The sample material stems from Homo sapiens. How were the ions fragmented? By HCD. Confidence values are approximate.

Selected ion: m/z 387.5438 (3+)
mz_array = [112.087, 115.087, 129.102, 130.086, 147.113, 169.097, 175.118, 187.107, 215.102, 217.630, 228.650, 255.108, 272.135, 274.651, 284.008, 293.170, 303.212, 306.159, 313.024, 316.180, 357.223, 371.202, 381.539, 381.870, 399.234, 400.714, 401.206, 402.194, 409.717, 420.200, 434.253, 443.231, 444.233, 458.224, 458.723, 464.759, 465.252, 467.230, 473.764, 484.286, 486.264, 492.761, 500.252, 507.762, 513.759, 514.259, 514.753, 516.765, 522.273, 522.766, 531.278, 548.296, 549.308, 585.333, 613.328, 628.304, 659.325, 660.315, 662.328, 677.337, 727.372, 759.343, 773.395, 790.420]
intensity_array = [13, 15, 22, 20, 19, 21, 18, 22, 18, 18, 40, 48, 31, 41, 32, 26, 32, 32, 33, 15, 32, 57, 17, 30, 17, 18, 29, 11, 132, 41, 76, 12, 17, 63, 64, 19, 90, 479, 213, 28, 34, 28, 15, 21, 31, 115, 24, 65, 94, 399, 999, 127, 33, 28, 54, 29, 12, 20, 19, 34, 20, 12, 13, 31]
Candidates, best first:
#1 VDRLENMRK (99%)
Calculated monoisotopic mass: 1159.6132 Da
Error: -3.1 ppm
Matched intensity: 66%
Bond coverage: 8 of 8
From protein: Rabphilin-3A (RPH3A, Q9Y2J0)
Protein positions: 80-88
Observed mass: 1159.610 Da
Order taken from the database: none
Peaks accounted for: 147.113 = y1, 303.212 = y2, 434.253 = y3, 217.630 = y3²⁺, 548.296 = y4, 274.651 = y4²⁺, 677.337 = y5, 790.420 = y6, 473.764 = y7²⁺, 316.180 = y7³⁺, 531.278 = y8²⁺, 215.102 = b2, 371.202 = b3, 484.286 = b4, 613.328 = b5, 727.372 = b6, 507.762 = b8²⁺, 129.102 = y1-H2O, 130.086 = y1-NH3, 659.325 = y5-H2O, 660.315 = y5-NH3, 773.395 = y6-NH3, 464.759 = y7-H2O²⁺, 465.252 = y7-NH3²⁺, 522.273 = y8-H2O²⁺, 522.766 = y8-NH3²⁺, 187.107 = a2, 585.333 = a5, 381.539 = prec-H2O³⁺, 381.870 = prec-NH3³⁺, 272.135 = int DR, 399.234 = int RLE, 514.259 = int DRLE, 112.087 = imm. R-NH3